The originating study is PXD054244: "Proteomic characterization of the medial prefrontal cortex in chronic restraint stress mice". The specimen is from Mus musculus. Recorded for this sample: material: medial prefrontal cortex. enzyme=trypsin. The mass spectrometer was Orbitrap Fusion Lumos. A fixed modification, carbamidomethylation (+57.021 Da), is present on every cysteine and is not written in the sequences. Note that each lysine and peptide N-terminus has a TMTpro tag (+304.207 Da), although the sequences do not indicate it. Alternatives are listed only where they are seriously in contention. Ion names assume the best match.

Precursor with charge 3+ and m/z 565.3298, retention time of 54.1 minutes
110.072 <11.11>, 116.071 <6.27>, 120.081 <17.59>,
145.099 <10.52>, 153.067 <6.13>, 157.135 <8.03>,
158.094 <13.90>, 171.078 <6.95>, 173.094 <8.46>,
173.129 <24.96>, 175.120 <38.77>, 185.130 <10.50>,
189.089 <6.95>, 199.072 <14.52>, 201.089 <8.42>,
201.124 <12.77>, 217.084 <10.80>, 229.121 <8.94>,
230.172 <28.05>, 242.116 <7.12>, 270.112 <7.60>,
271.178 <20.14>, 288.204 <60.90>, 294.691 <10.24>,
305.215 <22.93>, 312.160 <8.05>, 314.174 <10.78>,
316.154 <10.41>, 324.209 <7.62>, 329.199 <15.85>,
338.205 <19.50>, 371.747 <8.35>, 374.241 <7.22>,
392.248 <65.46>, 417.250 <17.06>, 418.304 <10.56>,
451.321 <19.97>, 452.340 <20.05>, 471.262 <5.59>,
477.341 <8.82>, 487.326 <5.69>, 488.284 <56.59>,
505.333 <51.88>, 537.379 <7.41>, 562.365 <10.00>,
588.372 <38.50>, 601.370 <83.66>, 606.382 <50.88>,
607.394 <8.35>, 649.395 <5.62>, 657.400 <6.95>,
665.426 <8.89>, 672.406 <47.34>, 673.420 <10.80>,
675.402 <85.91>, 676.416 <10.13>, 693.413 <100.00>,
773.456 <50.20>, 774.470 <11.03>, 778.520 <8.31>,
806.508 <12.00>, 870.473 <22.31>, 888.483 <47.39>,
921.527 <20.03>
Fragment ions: {"internal TA-CO": 145.099, "internal AL-CO": 157.135, "y1-NH3": 158.094, "internal TS-H2O": 171.078, "internal TA": 173.094, "internal SL-CO": 173.129, "y1": 175.120, "internal AL": 185.130, "internal TS": 189.089, "internal DT-H2O": 199.072, "internal AE": 201.089, "internal SL": 201.124, "internal DT": 217.084, "internal LD": 229.121, "y2-NH3": 271.178, "y2": 288.204, "tag ion": 305.215, "internal LAE": 314.174, "internal SLD": 316.154, "b1": 392.248, "y3": 417.250, "y4-NH3": 471.262, "a2": 477.341, "b2-H2O": 487.326, "y4": 488.284, "b2": 505.333, "b3-H2O": 588.372, "y5": 601.370, "b3": 606.382, "y6": 672.406, "b4-H2O": 675.402, "b4": 693.413, "y7": 773.456, "y8-H2O": 870.473, "y8": 888.483, "b6": 921.527}
Match: SLTSLDTALAELR (almost certain, 99%)
Elemental formula: C67[13C]7H129N17[15N]2O25
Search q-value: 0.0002
Neutral mass: 1692.968 Da
Residues whose order the peaks leave open: none